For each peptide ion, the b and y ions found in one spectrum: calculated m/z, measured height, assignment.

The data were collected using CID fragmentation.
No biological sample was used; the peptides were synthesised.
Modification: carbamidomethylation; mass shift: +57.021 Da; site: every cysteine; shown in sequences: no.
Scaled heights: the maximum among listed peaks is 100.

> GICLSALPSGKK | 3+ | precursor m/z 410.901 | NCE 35
138.108	1 y2++,
147.113	1 y1,
171.113	10 b2,
210.134	1 y4++,
258.661	6 y5++,
275.208	1 y2,
315.203	1 y6++,
331.143	9 b3,
332.229	2 y3,
350.721	1 y7++,
394.237	8 y8++,
419.261	1 y4,
444.228	1 b4,
450.779	21 y9++,
516.314	6 y5,
530.795	100 y10++,
531.260	71 b5,
587.337	1 y11++,
602.297	3 b6,
629.398	1 y6,
700.435	1 y7,
715.381	1 b7,
787.467	1 y8

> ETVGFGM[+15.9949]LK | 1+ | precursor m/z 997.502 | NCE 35
330.166	1 b3,
387.187	2 b4,
407.232	11 y3,
464.254	32 y4,
534.256	6 b5,
591.277	12 b6,
611.322	26 y5,
668.344	100 y6,
738.313	21 b7,
767.412	60 y7,
851.397	32 b8,
868.460	74 y8

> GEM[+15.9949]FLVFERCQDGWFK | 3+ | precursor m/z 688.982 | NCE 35
294.181	3 y2,
326.658	1 y5++,
334.107	9 b3,
470.703	2 y7++,
480.261	1 y3,
481.175	5 b4,
537.282	14 y4,
548.753	18 y8++,
563.273	5 b9++,
594.259	28 b5,
613.275	25 y9++,
643.289	5 b10++,
652.309	4 y5,
693.328	3 b6,
707.318	2 b11++,
736.343	93 y11++,
764.832	6 b12++,
780.367	4 y6,
792.885	51 y12++,
793.342	51 b13++,
840.396	6 b7,
866.419	98 y13++,
886.382	2 b14++,
939.937	100 y14++,
940.398	100 y7,
959.916	6 b15++,
969.439	4 b8,
1004.458	2 y15++,
1096.499	1 y8,
1125.540	1 b9,
1225.542	1 y9,
1285.570	1 b10,
1528.656	1 b12